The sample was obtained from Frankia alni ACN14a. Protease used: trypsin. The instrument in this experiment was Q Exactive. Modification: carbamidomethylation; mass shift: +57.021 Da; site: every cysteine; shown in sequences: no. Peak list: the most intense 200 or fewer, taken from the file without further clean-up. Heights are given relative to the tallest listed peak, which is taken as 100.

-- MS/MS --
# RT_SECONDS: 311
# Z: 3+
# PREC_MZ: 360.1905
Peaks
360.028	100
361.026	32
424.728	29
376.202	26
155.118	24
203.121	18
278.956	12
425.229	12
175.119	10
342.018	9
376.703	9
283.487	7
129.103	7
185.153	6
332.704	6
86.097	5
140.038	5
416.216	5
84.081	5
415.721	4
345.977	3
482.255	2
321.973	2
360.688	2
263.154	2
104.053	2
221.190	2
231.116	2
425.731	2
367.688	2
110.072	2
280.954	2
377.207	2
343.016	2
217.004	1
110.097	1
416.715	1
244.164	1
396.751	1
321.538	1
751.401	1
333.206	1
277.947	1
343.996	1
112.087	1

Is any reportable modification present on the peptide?
No reportable modification.

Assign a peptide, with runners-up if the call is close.
VMPPEHGRR
P(correct): 0.99
Lower-ranked matches: nothing close

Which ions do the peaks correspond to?
104.053 is M immonium, 110.072 is H immonium, 112.087 is R-NH3 immonium, 175.119 is y1, 203.121 is a2, 231.116 is b2, 263.154 is y4^2+, 283.487 is y7^3+, 367.688 is y6-NH3^2+, 376.202 is y6^2+, 376.703 is y6^2+ 13C, 377.207 is y6^2+ 13C2, 415.721 is y7-H2O^2+, 416.216 is y7-NH3^2+, 416.715 is y7-NH3^2+ 13C, 424.728 is y7^2+, 425.229 is y7^2+ 13C, 425.731 is y7^2+ 13C2, 751.401 is y6